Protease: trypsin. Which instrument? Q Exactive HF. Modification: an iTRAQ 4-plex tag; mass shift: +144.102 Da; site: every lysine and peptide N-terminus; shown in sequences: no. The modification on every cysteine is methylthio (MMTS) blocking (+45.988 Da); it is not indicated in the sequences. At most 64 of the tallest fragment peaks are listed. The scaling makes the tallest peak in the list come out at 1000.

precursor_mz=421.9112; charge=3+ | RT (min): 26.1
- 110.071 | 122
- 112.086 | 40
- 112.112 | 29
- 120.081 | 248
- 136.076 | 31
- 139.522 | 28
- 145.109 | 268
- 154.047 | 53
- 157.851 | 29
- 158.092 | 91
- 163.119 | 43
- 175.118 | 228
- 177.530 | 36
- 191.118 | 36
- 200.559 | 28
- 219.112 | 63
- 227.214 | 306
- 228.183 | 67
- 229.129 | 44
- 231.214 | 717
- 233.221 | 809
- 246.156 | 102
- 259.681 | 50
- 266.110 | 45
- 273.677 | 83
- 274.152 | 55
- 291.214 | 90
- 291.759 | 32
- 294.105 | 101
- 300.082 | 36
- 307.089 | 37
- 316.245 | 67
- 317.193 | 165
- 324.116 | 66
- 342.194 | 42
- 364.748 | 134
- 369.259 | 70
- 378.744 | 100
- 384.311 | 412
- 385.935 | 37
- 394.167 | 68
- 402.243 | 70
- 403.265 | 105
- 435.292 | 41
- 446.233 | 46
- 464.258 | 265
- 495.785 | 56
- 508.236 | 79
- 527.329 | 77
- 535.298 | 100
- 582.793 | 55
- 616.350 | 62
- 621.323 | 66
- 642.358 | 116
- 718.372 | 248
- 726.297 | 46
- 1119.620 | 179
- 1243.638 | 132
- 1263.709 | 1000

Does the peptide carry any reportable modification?
The answer is no.

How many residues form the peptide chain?
The peptide has 8 residues.

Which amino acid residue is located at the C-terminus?
R, that is, arginine.

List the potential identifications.
EKPLLACR
Assignment confidence: 99%
Close rivals: nothing close

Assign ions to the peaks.
ion	m/z
y1+	175.118
y2+	324.116
y4+	508.236
y5+	621.323
y6+	718.372
y7++	495.785
b1+	274.152
b2++	273.677
b4++	378.744
b5++	435.292
y1-NH3+	158.092
y2-NH3+	307.089
y2-NH3++	154.047
a1+	246.156
p+	1263.709
immonium R-NH3	112.086
whole tag	145.109

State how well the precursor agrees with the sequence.
The error is +2.8 ppm relative to the theoretical m/z of 421.9100.

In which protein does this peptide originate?
19 kDa globulin (Q7XYC3, Triticum aestivum), residues 51 to 58; the same sequence is also encoded elsewhere (other genes: 2).